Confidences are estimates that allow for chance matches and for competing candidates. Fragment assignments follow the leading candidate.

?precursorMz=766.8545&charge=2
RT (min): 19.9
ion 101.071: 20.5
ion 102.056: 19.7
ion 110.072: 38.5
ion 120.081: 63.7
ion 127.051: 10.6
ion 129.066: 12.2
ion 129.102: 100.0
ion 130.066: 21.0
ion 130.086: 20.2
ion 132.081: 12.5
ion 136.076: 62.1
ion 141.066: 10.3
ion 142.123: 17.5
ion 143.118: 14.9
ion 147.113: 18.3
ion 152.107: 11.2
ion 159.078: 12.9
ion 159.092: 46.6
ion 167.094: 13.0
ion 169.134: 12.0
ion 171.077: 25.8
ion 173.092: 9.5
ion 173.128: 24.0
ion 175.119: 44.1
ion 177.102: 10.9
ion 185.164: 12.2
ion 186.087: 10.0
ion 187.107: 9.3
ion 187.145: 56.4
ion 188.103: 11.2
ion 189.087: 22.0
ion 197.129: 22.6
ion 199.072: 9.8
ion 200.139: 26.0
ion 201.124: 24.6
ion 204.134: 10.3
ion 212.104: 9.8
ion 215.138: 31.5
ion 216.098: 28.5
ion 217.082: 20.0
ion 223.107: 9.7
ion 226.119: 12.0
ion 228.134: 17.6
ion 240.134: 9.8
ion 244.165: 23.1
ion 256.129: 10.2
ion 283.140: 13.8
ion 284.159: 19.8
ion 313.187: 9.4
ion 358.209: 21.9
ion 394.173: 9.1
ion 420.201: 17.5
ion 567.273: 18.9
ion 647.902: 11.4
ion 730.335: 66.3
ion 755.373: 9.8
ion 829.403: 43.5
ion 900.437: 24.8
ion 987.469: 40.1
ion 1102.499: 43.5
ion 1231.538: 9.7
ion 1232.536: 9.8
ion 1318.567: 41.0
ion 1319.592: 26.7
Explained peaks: 175.119 -> y1 +R | 420.201 -> y3 +C[Propionamide]A | 567.273 -> y4 +F | 730.335 -> y5 +Y | 829.403 -> y6 +V | 900.437 -> y7 +A | 987.469 -> y8 +S | 1102.499 -> y9 +D | 1231.538 -> y10 +E | 1318.567 -> y11 +S | 215.138 -> b2 +LT | 197.129 -> b2-H2O | 284.159 -> b3-H2O | 187.145 -> a2 | 141.066 -> int SA-H2O | 159.078 -> int SA | 171.077 -> int TS-H2O | 189.087 -> int TS | 199.072 -> int SE-H2O | 217.082 -> int SE | 102.056 -> imm E | 120.081 -> imm F | 136.076 -> imm Y | 1232.536 -> y10+i
Peptide call: LTSEDSAVYFC[Propionamide]AR (confidence 75%)
Observed mass: 1531.694 Da

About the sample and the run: The peptides result from digestion with trypsin. Peptides were fragmented with HCD and the spectra were recorded on Q Exactive HF.